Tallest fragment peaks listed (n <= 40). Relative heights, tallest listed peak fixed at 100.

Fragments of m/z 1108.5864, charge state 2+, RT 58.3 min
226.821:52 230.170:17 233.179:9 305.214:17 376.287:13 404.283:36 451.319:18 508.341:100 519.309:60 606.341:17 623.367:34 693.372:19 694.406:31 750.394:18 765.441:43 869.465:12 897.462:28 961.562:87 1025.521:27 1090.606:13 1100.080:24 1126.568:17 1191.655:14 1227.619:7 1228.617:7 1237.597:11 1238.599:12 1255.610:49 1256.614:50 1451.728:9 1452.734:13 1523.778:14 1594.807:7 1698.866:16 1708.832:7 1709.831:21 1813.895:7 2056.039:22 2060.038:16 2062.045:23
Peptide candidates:
1. (+304.21)-VDSSGFQTEPVAADGK(+304.21) (prob. 99%)
Modified residues: a TMTpro tag on the N-terminus and a TMTpro tag on K16
Chemical formula: C84[13C]14H156N20[15N]4O33
Monoisotopic mass: 2215.1618 Da
Error: -1.6 ppm
Matched intensity: 80%
Stretches of unproven order: P10-V11
What each peak is:
  305.21 whole tag
  376.29 a1
  404.28 b1
  451.32 y1
  508.34 y2
  519.31 b2
  606.34 b3
  623.37 y3
  693.37 b4
  694.41 y4
  750.39 b5
  765.44 y5
  869.47 a6
  897.46 b6
  961.56 y7
  1025.52 b7
  1090.61 y8
  1100.08 parent-NH3++
  1126.57 b8
  1191.66 y9
  1227.62 a9
  1228.62 a9 isotope
  1237.60 b9-H2O
  1238.60 b9-H2O isotope
  1255.61 b9
  1256.61 b9 isotope
  1451.73 b11
  1452.73 b11 isotope
  1708.83 b14

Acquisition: Enzymatic digestion was performed using trypsin. Tandem mass spectra were obtained on Orbitrap Fusion Lumos.